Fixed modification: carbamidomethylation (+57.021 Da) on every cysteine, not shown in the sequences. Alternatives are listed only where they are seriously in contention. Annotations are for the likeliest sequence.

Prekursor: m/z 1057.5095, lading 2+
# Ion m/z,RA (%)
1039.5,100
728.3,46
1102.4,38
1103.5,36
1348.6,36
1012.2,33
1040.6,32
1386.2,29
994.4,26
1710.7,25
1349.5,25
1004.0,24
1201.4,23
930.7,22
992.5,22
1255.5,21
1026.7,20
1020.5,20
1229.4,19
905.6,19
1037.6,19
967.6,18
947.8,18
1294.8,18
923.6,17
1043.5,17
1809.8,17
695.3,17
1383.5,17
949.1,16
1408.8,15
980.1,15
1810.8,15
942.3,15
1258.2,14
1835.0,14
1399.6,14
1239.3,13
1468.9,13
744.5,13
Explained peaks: 728.3 y(7), 1102.4 y(10) +NEM, 1201.4 y(11) +V, 1348.6 y(12) +F, 1255.5 b(11), 1710.7 b(15), 1809.8 b(16) +V, 994.4 b(9)-H2O, 1349.5 y(12) isotope, 1810.8 b(16) isotope
Ranked matches: {"SLSYDSLFVNEMPQVVANT": "probable"}
Mods: none
Mass error: +0.3 ppm
Bond coverage: 7 of 18
Protein: Uroporphyrinogen decarboxylase (KP509_27G010500, A0A8T2RG95)
Residues: 351-369
Species: Ceratopteris richardii
Measured neutral mass: 2113.004 Da

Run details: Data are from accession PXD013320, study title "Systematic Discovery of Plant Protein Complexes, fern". The sample material stems from Ceratopteris richardii. Experimental condition: run type: fraction series; material: frond extract; extract: native extract, size exclusion chromatography. Proteins were digested with trypsin. The mass spectrometer was Orbitrap Fusion. Expect fragment mass errors of up to 0.5 m/z.